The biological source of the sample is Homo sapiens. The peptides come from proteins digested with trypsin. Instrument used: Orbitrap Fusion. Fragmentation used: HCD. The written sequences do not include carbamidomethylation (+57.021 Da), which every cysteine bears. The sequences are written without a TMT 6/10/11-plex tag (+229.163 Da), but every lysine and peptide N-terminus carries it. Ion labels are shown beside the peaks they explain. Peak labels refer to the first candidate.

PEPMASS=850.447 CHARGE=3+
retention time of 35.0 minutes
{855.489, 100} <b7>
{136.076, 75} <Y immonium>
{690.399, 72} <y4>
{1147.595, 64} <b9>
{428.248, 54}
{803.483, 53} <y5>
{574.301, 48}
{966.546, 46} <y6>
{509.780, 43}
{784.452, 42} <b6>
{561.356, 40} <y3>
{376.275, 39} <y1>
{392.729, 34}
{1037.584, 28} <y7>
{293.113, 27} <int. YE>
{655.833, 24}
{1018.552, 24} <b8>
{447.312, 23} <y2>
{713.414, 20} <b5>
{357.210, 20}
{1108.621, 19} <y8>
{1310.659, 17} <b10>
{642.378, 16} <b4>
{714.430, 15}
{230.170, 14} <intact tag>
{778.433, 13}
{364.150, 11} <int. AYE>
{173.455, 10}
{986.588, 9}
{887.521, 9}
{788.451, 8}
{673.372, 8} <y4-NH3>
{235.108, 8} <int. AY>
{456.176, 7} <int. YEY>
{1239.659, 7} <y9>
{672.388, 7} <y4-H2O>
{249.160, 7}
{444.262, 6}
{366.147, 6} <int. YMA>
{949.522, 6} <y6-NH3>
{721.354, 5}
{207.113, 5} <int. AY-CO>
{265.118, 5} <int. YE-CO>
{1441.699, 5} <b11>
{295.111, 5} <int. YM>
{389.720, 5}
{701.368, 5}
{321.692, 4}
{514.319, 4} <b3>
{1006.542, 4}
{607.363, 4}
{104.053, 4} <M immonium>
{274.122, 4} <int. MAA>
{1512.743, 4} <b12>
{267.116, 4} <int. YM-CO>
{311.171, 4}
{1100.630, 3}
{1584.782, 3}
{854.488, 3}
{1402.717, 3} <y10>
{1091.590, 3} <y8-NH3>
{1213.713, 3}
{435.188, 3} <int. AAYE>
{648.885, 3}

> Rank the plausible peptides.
{"VNAQAAAYEYMAAYIENAK": "99%"}

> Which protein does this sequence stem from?
COP9 signalosome complex subunit 5 (COPS5, Q92905), residues 107 to 125.

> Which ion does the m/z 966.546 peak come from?
The ion y6 accounts for m/z 966.546: the last 6 residues (YIENAK), charge 1+.

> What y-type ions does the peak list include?
y1, y2, y3, y4, y5, y6, y7, y8, y9 and y10.